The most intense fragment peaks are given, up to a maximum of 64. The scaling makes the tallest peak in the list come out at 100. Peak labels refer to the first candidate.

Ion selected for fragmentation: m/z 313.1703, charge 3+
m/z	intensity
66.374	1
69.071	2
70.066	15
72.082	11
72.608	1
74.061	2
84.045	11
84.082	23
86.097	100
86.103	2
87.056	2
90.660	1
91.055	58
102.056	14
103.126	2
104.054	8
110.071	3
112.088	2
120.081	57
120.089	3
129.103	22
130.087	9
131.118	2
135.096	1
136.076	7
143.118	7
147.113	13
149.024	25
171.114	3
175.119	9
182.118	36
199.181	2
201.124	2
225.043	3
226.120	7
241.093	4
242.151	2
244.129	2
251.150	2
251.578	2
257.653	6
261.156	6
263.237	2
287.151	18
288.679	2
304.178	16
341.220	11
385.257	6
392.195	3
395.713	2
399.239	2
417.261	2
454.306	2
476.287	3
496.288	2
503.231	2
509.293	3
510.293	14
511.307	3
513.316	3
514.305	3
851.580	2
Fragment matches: y1 2+ 74.06, immonium E-H2O 84.05, immonium K-NH3 84.08, immonium L/I 86.10, immonium N 87.06, immonium E 102.06, immonium M 104.05, immonium R-NH3 112.09, immonium F 120.08, y1-H2O 129.10, y1-NH3 130.09, y1 147.11, y2-NH3 244.13, y2 261.16, b2-NH3 287.15, b2 304.18, y3 392.20, y6 2+ 395.71, b3 417.26, y4-H2O 503.23
Possible sequences:
1. FRIEMNK (prob. 0.99)
Mods: none
Calculated mass: 936.4851 Da
Precursor mass error: +4.2 ppm
Share of listed intensity explained: 53%
Backbone bonds with an ion: 6 of 6
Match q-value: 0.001
Observed mass: 936.489 Da
Order taken from the database: none

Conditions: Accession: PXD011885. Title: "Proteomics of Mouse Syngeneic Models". Species: Mus musculus. Sample details: strain: F9; tumor type: teratocarcinoma; extract: membrane-enriched fraction. The digest was prepared with trypsin. Run on Q Exactive, fragmented with HCD.